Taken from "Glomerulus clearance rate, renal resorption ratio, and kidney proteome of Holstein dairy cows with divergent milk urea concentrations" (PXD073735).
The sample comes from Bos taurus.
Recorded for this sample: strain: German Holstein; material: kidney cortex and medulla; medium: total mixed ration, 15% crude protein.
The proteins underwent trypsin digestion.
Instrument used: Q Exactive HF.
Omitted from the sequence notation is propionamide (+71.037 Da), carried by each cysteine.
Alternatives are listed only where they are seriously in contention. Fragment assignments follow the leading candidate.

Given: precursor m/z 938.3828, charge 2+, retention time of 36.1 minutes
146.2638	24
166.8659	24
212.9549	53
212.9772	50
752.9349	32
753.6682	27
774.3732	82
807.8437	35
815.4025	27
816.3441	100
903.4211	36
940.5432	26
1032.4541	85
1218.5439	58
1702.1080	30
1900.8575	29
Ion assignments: 774.37 y10, 903.42 y11 +E, 1032.45 y12 +E, 1218.54 y13 +W, 816.34 y17 2+, 807.84 y17-NH3 2+
Interpretation: EDPSDNWEEGGGGGGGVEK (90%)
Molecular formula: C76H110N22O34; Bonds covered: 5 of 18; From protein: CDV3 homolog (CDV3, E1BEM3); Protein positions: 118-136; Precursor neutral mass: 1874.751 Da; Order taken from the database: E1-D2, P3-N6, G10-K19